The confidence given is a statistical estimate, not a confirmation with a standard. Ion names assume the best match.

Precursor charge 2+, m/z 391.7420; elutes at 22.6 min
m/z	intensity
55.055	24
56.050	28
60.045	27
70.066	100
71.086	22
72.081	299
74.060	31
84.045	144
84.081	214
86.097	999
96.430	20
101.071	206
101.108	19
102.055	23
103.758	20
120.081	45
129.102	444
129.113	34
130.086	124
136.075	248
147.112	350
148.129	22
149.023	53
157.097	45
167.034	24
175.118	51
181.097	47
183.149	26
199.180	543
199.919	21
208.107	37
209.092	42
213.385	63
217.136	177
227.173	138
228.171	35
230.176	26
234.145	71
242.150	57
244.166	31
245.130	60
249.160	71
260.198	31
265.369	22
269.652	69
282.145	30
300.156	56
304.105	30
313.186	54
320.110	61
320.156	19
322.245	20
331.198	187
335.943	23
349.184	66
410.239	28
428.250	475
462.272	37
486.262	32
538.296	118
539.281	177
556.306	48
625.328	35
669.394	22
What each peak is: 147.112 is y1 +K, 234.145 is y2 +S, 331.198 is y3 +P, 428.250 is y4 +P, 556.306 is y5 +Q, 669.394 is y6 +L, 227.173 is b2 +LL, 129.102 is y1-18, 130.086 is y1-17, 313.186 is y3-18, 410.239 is y4-18, 538.296 is y5-18, 539.281 is y5-17, 269.652 is y5-18^2+, 199.180 is a2, 242.150 is internal LQ, 282.145 is internal PPS, 60.045 is Imm-S, 70.066 is Imm-P, 84.045 is Imm-Q-17, 84.081 is Imm-K-17, 86.097 is Imm-L/I, 101.071 is Imm-Q, 101.108 is Imm-K
Possible identities:
1. LLQPPSK [99%]
PTMs: none; Chemical formula: C36H63N9O10; Calculated mass: 781.4698 Da; Mass error: -0.4 ppm; Backbone bonds with an ion: 6 of 6; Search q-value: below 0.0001; Precursor neutral mass: 781.469 Da

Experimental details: Derived from Maribacter sp. MAR_2009_72. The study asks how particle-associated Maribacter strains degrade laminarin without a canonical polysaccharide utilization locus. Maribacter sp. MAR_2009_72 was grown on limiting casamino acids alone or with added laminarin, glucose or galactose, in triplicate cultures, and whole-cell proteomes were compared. Conditions of this sample: strain: MAR_2009_72 (DSM 29384); material: cells; medium: HaHa_100V with 0.3 g/L casamino acids; treatment: galactose; dose: 2 g/L; time: harvest at OD600 0.25. Digestion of the proteins employed trypsin. The measurements used Q Exactive HF as the mass spectrometer and HCD for fragmentation.